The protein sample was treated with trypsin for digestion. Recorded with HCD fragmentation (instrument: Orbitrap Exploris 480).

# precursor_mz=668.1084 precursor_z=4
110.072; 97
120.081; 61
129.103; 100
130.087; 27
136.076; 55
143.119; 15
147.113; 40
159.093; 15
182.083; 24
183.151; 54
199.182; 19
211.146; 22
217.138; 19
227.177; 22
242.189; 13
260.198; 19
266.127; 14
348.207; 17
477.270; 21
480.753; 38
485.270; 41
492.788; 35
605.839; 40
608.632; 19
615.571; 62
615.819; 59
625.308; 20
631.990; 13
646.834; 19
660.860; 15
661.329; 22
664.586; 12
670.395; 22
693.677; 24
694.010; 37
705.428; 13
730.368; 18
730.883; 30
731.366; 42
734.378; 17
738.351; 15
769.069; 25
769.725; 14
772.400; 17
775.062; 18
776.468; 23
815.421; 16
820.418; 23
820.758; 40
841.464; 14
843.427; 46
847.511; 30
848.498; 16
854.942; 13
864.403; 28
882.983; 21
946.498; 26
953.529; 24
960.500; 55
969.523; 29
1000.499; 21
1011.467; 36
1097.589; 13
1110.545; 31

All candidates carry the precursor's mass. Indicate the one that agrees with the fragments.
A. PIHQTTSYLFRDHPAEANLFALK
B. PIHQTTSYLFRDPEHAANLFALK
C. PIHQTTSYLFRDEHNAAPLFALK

B.

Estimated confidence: 99%
Fragment matches:
129.10  y1-H2O
110.07  immonium H
615.57  y21⁴⁺
120.08  immonium F
615.82  y21⁴⁺ M+1
136.08  immonium Y
183.15  a2
843.43  b14²⁺
731.37  b19³⁺
605.84  y11²⁺
147.11  y1
820.76  y21³⁺ M+1
694.01  b18³⁺ M+1
492.79  y9²⁺
847.51  y8
130.09  y1-NH3
693.68  b18³⁺
820.42  y21³⁺
776.47  y7
211.15  b2
661.33  b6-NH3
260.20  y2
730.37  b12²⁺
348.21  b3
242.19  y2-H2O
705.43  y6
631.99  b16³⁺
1097.59  y19²⁺